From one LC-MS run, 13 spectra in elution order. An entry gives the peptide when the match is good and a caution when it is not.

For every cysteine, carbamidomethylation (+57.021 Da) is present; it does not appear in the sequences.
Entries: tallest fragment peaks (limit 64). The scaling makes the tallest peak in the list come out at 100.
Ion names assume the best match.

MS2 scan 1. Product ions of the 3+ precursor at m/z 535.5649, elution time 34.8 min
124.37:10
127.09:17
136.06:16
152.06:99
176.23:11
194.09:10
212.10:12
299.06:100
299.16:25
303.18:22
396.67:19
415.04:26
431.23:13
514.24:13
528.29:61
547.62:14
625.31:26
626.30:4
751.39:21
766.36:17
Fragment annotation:
  528.29 y5
  299.16 y6-H3PO4²⁺
  303.18 y3
  751.39 y8-H3PO4
  396.67 y7²⁺
  127.09 a2
  431.23 y4
  212.10 b3
  194.09 b3-H2O
Hits:
- GPGGSQGSQGPS[+79.9663]PQGAR: probable

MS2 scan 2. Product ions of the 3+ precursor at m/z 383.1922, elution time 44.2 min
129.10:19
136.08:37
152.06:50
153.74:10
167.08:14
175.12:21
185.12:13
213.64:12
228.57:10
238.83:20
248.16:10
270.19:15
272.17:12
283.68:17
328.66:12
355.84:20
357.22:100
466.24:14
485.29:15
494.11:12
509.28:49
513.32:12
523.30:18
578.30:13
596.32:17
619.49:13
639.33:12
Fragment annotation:
  357.22 b3
  509.28 y5-H3PO4
  175.12 y1
  523.30 b5-H2O
  596.32 y6-H3PO4
  270.19 b2
  185.12 y3²⁺
  272.17 y2
Hits:
- RLSPSAS[+79.9663]PPR: probable

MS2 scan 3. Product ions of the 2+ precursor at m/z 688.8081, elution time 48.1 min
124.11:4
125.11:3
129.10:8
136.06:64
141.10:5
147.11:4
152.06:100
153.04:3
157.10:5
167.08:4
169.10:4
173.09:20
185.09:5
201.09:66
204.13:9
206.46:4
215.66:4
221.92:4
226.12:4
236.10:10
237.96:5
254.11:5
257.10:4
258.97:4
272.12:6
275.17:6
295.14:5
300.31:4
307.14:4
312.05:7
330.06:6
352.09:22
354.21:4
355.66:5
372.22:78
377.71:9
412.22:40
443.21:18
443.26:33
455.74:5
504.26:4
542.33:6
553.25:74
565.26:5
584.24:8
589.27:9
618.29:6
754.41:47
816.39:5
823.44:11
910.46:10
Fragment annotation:
  372.22 y4
  553.25 y11²⁺
  201.09 b2
  754.41 y8
  412.22 y9-H3PO4²⁺
  443.26 y5
  352.09 int(PSS[+79.9663])
  173.09 a2
  823.44 y9-H3PO4
  910.46 y10-H3PO4
  204.13 y2
  377.71 y8²⁺
  129.10 y1-H2O
  275.17 y3
  272.12 b3
  542.33 y6
  185.09 int(PS)
  455.74 y10-H3PO4²⁺
  141.10 int(AP-CO)
  254.11 b3-H2O
  157.10 int(PS-CO)
  169.10 int(AP)
  504.26 y11-H3PO4²⁺
  226.12 int(PAG)
  167.08 int(PS-H2O)
  147.11 y1
Hits:
- AEAPSS[+79.9663]PDVAPAGK: probable

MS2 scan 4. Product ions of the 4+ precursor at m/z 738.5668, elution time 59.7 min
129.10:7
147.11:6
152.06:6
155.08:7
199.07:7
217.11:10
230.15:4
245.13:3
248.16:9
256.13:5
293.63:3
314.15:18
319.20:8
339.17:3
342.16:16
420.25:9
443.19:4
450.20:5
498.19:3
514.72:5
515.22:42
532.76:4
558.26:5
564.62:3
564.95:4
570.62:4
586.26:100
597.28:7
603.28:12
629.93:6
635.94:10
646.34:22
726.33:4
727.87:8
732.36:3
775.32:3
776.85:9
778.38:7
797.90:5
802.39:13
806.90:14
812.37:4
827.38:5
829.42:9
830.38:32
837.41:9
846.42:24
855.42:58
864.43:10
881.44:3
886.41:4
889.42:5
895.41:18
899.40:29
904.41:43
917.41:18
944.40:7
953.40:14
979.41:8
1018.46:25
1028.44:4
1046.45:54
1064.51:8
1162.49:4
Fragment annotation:
  586.26 b6
  1046.45 b10
  904.41 y17-H3PO4²⁺
  515.22 b5
  830.38 b8
  899.40 b9-H2O
  1018.46 a10
  646.34 y6
  917.41 b9
  342.16 b7²⁺
  953.40 y17²⁺
  802.39 a8
  635.94 y17³⁺
  420.25 y4
  248.16 y2
  776.85 y14-H3PO4²⁺
  319.20 y3
  979.41 y9-H3PO4
  155.08 int(PG)
  129.10 y1-H2O
  944.40 y17-H2O²⁺
  147.11 y1
  827.38 y15-H3PO4²⁺
  889.42 a9
  514.72 b10-H2O²⁺
  256.13 int(PGT)
  450.20 b9-H2O²⁺
  558.26 a6
  726.33 y13-H3PO4²⁺
  812.37 b8-H2O
  1028.44 b10-H2O
  230.15 y2-H2O
  775.32 y13²⁺
  245.13 int(PF)
  293.63 b6²⁺
  498.19 b5-NH3
Hits:
- RGEGDAPFSEPGTTSTQRPS[+79.9663]S[+79.9663]PETATK: uncertain
- RGEGDAPFSEPGTTS[+79.9663]TQRPSS[+79.9663]PETATK: outside chance
- RGEGDAPFSEPGTTST[+79.9663]QRPSS[+79.9663]PETATK: outside chance
- RGEGDAPFSEPGTTS[+79.9663]TQRPS[+79.9663]SPETATK: outside chance
Localization is not certain.

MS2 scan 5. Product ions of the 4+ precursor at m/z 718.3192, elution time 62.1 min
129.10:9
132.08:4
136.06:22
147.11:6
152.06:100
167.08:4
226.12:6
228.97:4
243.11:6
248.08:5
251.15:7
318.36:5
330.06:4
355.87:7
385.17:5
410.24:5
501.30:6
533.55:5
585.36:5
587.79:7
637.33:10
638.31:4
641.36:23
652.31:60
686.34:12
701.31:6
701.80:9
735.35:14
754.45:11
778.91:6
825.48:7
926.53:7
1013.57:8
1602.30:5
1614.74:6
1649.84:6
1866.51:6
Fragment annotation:
  652.31 b11-H3PO4²⁺
  641.36 y6-H3PO4
  735.35 y13²⁺
  686.34 y13-H3PO4²⁺
  754.45 y7-H3PO4
  637.33 b5
  129.10 y1-H2O
  1013.57 y10-H3PO4
  825.48 y8-H3PO4
  926.53 y9-H3PO4
  251.15 b2
  587.79 b10-H3PO4²⁺
  501.30 y4
  147.11 y1
  701.31 b11²⁺
Hits:
- HIKEEPLS[+79.9663]EEEPCTSTAIAS[+79.9663]PEKK: probable

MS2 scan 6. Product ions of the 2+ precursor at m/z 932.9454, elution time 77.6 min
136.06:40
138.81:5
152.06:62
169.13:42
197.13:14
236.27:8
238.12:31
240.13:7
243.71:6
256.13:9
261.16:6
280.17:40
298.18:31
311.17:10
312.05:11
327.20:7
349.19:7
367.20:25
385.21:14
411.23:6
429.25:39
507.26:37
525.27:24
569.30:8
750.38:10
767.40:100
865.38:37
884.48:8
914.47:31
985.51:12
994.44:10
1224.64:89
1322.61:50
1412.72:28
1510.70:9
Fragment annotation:
  767.40 y8-H3PO4
  1224.64 y13-H3PO4
  1322.61 y13
  169.13 int(PV-CO)
  280.17 int(PVT-H2O)
  429.25 y4
  865.38 y8
  914.47 y9-H3PO4
  238.12 b3-H2O
  298.18 int(PVT)
  1412.72 y15-H3PO4
  525.27 b6-H2O
  197.13 int(PV)
  385.21 int(SPVT)
  985.51 y10-H3PO4
  994.44 y9-H2O
  311.17 int(PAAA)
  256.13 b3
  1510.70 y15
  569.30 y6-H3PO4
  240.13 int(PAA)
  261.16 y2
Hits:
- ASPVTSPAAAFPTAS[+79.9663]PANK: probable

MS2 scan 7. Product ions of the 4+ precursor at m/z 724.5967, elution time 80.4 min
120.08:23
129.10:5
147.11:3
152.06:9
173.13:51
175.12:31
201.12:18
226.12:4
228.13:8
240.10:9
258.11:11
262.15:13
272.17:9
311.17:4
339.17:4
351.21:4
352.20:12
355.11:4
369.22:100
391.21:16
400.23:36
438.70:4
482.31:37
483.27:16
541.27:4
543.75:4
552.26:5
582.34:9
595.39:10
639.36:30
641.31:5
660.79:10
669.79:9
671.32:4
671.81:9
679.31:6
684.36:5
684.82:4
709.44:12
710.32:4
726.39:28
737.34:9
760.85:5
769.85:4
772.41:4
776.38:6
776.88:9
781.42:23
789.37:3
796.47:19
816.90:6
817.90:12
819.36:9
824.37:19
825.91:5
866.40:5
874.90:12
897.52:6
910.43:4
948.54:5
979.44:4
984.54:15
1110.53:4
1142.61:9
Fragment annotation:
  369.22 y3
  173.13 a2
  482.31 y4
  175.12 y1
  796.47 y7
  201.12 b2
  984.54 y9
  709.44 y6
  352.20 y3-NH3
  595.39 y5
  272.17 y2
  1142.61 y11
  228.13 int(NI)
  897.52 y8
  351.21 y3-H2O
Hits:
- TVSS[+79.9663]PPTS[+79.9663]PRPGSAATVSASTSNIIPPR: outside chance
- TVSS[+79.9663]PPTSPRPGSAAT[+79.9663]VSASTSNIIPPR: outside chance
- TVSS[+79.9663]PPTSPRPGS[+79.9663]AATVSASTSNIIPPR: outside chance
- TVS[+79.9663]S[+79.9663]PPTSPRPGSAATVSASTSNIIPPR: outside chance
Localization is not certain.

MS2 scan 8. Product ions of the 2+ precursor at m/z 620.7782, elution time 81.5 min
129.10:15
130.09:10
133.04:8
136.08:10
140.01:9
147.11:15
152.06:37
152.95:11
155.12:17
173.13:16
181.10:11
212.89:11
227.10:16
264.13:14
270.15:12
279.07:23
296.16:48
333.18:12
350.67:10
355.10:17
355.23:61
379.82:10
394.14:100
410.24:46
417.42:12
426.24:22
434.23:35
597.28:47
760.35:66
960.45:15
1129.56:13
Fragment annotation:
  760.35 y6
  597.28 y5
  434.23 y4
  147.11 y1
  960.45 y8
  129.10 y1-H2O
  270.15 b3-H3PO4
  333.18 y3
  130.09 y1-NH3
  136.08 imm Y
  140.01 a1
Hits:
- S[+79.9663]ISLYYTGEK: probable

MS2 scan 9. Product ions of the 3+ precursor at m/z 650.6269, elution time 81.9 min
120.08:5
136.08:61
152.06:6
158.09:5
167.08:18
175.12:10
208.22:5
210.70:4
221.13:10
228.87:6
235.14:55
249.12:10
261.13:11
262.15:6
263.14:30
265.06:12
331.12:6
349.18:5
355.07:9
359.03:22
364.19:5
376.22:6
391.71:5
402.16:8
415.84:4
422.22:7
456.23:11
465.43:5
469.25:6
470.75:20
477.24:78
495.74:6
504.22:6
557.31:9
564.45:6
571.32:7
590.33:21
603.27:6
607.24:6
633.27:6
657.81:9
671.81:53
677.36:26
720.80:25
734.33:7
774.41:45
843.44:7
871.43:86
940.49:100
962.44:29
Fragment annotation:
  940.49 y10-H3PO4
  477.24 y5
  136.08 imm Y
  235.14 a2
  774.41 y8
  263.14 b2
  677.36 y7
  590.33 y6
  470.75 y10-H3PO4²⁺
  265.06 int(PS[+79.9663])
  221.13 int(TF-CO)
  175.12 y1
  249.12 int(TF)
  402.16 int(TDNA)
  843.44 y9-H3PO4
  422.22 y9-H3PO4²⁺
  262.15 y2
  331.12 int(TDN)
  603.27 y12-H2O²⁺
  364.19 b3
  120.08 imm F
  158.09 y1-NH3
Hits:
- VYTFTDNAPS[+79.9663]PSIGSASR: secure

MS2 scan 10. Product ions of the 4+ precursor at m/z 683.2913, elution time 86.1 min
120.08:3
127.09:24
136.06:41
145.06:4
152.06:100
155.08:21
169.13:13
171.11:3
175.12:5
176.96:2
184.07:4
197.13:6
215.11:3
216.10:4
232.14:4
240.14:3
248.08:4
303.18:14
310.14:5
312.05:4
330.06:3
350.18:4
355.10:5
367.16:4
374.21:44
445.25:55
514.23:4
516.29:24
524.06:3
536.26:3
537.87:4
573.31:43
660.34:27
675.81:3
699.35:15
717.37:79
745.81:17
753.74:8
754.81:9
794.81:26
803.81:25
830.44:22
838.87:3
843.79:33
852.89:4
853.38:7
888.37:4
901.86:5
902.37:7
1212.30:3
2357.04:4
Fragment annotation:
  717.37 y9
  445.25 y5
  374.21 y4
  573.31 y7
  843.79 b14-H2O²⁺
  660.34 y8
  803.81 b14-H3PO4²⁺
  127.09 a2
  516.29 y6
  830.44 y10
  155.08 b2
  699.35 y9-H2O
  303.18 y3
  169.13 int(PV-CO)
  753.74 b12²⁺
  197.13 int(PV)
  175.12 y1
  310.14 int(PPD)
  901.86 b16-H3PO4²⁺
  216.10 int(SGA)
  367.16 b4
  232.14 y2
  350.18 y9-H2O²⁺
  145.06 int(GS)
  514.23 b5
  171.11 int(LG)
  215.11 y2-NH3
  120.08 imm F
Hits:
- GPPDFS[+79.9663]S[+79.9663]DEEREPTPVLGSGAAAAGR: outside chance
- GPPDFS[+79.9663]SDEEREPT[+79.9663]PVLGSGAAAAGR: outside chance
- GPPDFSS[+79.9663]DEEREPT[+79.9663]PVLGSGAAAAGR: outside chance
Localization is not certain.

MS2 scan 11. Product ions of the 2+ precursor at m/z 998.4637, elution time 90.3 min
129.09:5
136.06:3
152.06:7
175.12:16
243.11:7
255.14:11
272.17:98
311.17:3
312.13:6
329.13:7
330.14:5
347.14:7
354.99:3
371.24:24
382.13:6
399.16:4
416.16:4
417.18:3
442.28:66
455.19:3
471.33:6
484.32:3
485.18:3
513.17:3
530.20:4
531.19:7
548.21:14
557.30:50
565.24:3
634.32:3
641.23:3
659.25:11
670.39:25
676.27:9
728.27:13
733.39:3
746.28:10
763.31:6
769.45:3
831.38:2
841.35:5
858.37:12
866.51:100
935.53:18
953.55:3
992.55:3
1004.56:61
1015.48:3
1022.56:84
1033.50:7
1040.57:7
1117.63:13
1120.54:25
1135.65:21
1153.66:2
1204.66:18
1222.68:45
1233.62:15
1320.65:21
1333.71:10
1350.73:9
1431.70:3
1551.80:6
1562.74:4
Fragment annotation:
  866.51 y8
  272.17 y2
  1022.56 y10-H3PO4
  442.28 y4
  557.30 y5
  1222.68 y12-H3PO4
  1120.54 y10
  670.39 y6
  371.24 y3
  1135.65 y11-H3PO4
  1320.65 y12
  935.53 y9-H3PO4
  175.12 y1
  1233.62 y11
  548.21 b6
  858.37 b9-H2O
  659.25 b7-NH3
  255.14 y2-NH3
  746.28 b8-NH3
  676.27 b7
  1350.73 y13-H3PO4
  347.14 b4
  1033.50 y9
  531.19 b6-NH3
  329.13 b4-H2O
  243.11 int(NQ)
  312.13 int(SNQ-H2O)
  763.31 b8
  1551.80 y15-H3PO4
  330.14 int(SNQ)
  1562.74 y14
  416.16 b5-H2O
  530.20 b6-H2O
  1431.70 y13-NH3
  769.45 y7
  417.18 int(SSNQ)
Hits:
- AGMSSNQSISS[+79.9663]PVLDAVPR: secure

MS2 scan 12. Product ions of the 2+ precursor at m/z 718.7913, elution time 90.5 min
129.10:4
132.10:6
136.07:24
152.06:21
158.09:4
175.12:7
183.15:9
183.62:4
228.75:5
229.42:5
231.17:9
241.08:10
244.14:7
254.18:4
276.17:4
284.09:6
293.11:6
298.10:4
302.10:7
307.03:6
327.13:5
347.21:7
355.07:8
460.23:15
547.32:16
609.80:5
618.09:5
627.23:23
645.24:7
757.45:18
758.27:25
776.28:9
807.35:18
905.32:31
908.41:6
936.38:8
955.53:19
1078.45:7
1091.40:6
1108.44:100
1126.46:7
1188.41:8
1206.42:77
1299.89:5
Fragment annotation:
  1108.44 b10-H3PO4
  1206.42 b10
  905.32 b7
  758.27 b6-H2O
  627.23 b5-H2O
  807.35 b7-H3PO4
  460.23 b4-H3PO4
  231.17 y2
  776.28 b6
  1188.41 b10-H2O
  244.14 b2
  645.24 b5
  132.10 y1
Hits:
- RSS[+79.9663]FSMEEGDVL: probable
- RS[+79.9663]SFSMEEGDVL: outside chance
Localization is not certain.

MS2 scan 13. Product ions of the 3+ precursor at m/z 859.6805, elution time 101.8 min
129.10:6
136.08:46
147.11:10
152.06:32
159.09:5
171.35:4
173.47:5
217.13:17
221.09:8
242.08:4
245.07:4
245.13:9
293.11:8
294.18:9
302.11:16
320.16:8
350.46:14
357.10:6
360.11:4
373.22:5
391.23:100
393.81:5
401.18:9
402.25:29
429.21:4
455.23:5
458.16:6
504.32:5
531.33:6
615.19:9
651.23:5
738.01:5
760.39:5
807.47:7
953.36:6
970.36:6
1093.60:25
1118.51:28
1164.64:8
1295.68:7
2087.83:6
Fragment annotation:
  391.23 y3
  136.08 imm Y
  1118.51 y10-H3PO4
  217.13 int(PF-CO)
  147.11 y1
  245.13 int(PF)
  294.18 y2
  293.11 int(YE)
  221.09 b2
  320.16 b3
  953.36 b8-NH3
  129.10 y1-H2O
  373.22 y3-H2O
  504.32 y4
  360.11 int(DDE)
  245.07 int(ED)
Hits:
- YGVYEDENYEVGS[+79.9663]DDEEIPFK: probable

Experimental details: The sample was sourced from Homo sapiens. The study asks how bone marrow adipocytes change the signalling of acute lymphoblastic leukaemia cells. Nalm-6 cells were co-cultured with 3T3-L1 adipocytes or pre-adipocytes for 24 or 72 h, then profiled by label-free phosphoproteomics. There were two biological replicates per condition, each injected twice. Recorded for this sample: strain: Nalm-6; material: leukaemia cells isolated from co-culture; health: acute lymphoblastic leukaemia; medium: RPMI 1640 with 10% FBS; extract: phosphopeptides (TiO2 enrichment). Protease: trypsin. The experiment used Q Exactive as its mass spectrometer.